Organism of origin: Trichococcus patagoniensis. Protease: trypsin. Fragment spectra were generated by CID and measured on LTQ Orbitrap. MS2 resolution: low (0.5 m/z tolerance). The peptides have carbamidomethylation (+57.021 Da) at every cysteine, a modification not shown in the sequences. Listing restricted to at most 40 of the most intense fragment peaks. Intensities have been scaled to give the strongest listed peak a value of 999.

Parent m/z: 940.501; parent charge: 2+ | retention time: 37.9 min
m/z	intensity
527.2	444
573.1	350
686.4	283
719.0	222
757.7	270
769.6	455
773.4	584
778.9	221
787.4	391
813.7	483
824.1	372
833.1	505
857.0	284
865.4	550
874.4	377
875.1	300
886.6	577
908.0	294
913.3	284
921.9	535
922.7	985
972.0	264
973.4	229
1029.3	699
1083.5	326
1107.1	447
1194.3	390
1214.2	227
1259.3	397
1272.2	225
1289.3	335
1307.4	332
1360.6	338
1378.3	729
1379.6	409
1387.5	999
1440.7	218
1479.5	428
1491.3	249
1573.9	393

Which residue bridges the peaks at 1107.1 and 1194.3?
Observed difference: 87.2. Matching residue: serine (S). Residue mass: 87.0.

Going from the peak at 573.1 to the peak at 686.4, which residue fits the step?
A residue mass of 113.1, that of leucine or isoleucine (L/I), matches the observed gap of 113.3.

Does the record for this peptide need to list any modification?
Nope.

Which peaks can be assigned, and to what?
y5 = 573.1 | y6 +L = 686.4 | y7 +S = 773.4 | y8 +L = 886.6 | y12 = 1259.3 | y13 +Q = 1387.5 | b7 = 778.9 | b10 +NTL = 1107.1 | b11 +S = 1194.3 | b12 +L = 1307.4 | b13 +A = 1378.3 | b14 +I = 1491.3 | b8-H2O = 875.1

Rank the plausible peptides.
YDITQSANTLSLAIQNK 99%